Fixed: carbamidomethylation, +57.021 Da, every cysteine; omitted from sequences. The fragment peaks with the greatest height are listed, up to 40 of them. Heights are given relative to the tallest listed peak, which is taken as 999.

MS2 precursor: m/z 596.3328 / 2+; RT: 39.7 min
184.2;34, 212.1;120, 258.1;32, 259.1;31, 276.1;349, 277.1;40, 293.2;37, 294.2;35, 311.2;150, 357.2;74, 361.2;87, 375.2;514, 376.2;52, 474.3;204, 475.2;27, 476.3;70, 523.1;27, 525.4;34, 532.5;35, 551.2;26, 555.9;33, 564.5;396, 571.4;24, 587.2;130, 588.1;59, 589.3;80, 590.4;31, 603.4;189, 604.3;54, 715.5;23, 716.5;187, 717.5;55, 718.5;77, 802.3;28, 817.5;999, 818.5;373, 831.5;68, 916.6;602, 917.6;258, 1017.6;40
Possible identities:
- M(+15.99)KVTLEIWR	99%
Molecular formula: C54H90N14O14S
Monoisotopic mass: 1190.6482 Da
Precursor error: +2.4 ppm
Explained intensity: 81%
Backbone bonds with an ion: 7 of 8
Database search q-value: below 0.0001
Measured neutral mass: 1190.651 Da
Order not shown by the fragments: M1-K2
What each peak is:
258.1  b2-H2O
276.1  b2
293.2  y4-H2O++
357.2  b3-H2O
361.2  y2
375.2  b3
376.2  b3 isotope
474.3  y3
475.2  y3 isotope
476.3  b4
571.4  b5-H2O
587.2  prec-H2O++
589.3  b5
590.4  b5 isotope
603.4  y4
604.3  y4 isotope
716.5  y5
717.5  y5 isotope
718.5  b6
817.5  y6
818.5  y6 isotope
831.5  b7
916.6  y7
917.6  y7 isotope
1017.6  b8

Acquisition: The biological material was derived from Cutibacterium granulosum DSM 20700. Digestion protease: trypsin. Run on Orbitrap Fusion Lumos, fragmented with CID. Expect fragment mass errors of up to 0.5 m/z.